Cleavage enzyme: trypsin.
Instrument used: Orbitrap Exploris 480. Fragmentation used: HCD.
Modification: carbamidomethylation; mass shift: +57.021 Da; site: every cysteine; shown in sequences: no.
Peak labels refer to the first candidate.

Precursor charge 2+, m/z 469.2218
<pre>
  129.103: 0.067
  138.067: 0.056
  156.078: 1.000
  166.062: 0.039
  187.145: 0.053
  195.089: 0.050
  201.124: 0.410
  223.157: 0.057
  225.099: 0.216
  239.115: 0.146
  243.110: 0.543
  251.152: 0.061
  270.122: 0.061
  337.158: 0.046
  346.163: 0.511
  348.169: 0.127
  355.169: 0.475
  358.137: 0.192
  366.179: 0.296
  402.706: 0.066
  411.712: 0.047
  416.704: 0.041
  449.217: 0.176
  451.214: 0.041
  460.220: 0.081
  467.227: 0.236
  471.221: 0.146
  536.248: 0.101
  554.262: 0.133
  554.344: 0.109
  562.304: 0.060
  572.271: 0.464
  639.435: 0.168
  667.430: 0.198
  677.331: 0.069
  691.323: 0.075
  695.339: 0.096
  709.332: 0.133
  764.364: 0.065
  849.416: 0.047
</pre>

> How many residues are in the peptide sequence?
8 residues long.

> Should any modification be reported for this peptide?
No modification to report.

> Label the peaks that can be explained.
156.08	y1+ +H
243.11	y2+ +S
358.14	y3+ +D
471.22	y4+ +L
572.27	y5+ +T
709.33	y6+ +H
355.17	y6++
411.71	y7++ +L
366.18	b3+ +DLH
467.23	b4+ +T
695.34	b6+ +LD
138.07	y1-H2O+
225.10	y2-H2O+
554.26	y5-H2O+
691.32	y6-H2O+
346.16	y6-H2O++
402.71	y7-H2O++
449.22	b4-H2O+
562.30	b5-H2O+
677.33	b6-H2O+
764.36	b7-H2O+
201.12	a2+
460.22	precursor-H2O++
223.16	internal LH-CO
239.12	internal HT
251.15	internal LH

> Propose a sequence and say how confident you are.
DLHTLDSH (99%)